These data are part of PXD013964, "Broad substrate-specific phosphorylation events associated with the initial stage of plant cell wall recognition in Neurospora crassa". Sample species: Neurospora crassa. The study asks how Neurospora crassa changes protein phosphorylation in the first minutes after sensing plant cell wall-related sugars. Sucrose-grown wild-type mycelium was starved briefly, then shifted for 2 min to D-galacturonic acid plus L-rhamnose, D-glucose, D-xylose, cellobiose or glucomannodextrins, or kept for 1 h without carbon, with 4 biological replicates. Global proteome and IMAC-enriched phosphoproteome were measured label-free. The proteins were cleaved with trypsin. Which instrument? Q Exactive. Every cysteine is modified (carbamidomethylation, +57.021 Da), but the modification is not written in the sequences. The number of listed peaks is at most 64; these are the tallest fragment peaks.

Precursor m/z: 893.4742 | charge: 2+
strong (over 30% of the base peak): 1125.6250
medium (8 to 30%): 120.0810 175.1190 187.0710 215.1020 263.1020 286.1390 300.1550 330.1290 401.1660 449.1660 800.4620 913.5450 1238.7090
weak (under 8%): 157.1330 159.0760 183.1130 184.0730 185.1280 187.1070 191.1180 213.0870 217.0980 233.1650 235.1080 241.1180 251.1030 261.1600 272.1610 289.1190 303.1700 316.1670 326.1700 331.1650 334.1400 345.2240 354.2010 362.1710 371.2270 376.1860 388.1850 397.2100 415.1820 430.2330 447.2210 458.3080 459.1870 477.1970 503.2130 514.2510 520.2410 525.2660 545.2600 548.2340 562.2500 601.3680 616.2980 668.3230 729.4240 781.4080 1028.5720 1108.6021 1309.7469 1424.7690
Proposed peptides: {"FDVDALPDLAQE(me)LGIR": "90%"}
Precursor mass error: +1.7 ppm; Share of listed intensity explained: 78%; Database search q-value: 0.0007; Organism: Neurospora crassa; Precursor neutral mass: 1784.934 Da
Ions assigned: 175.1190 y1+, 345.2240 y3+, 458.3080 y4+, 601.3680 y5+, 729.4240 y6+, 800.4620 y7+, 913.5450 y8+, 1028.5720 y9+, 1125.6250 y10+, 1238.7090 y11+, 1309.7469 y12+, 1424.7690 y13+, 263.1020 b2+, 362.1710 b3+, 477.1970 b4+, 548.2340 b5+, 1108.6021 y10-NH3+, 459.1870 b4-H2O+, 235.1080 a2+, 520.2410 a5+, 157.1330 int AL-CO, 159.0760 int DA-CO, 185.1280 int AL, 187.0710 int DA, 187.1070 int DV-CO, 213.0870 int PD, 215.1020 int DV, 286.1390 int VDA, 300.1550 int DAL, 326.1700 int LPD, 330.1290 int DVD, 397.2100 int DALP, 401.1660 int DVDA, 525.2660 int PDLAQ, 668.3230 int PDLAQE(me), 120.0810 immonium F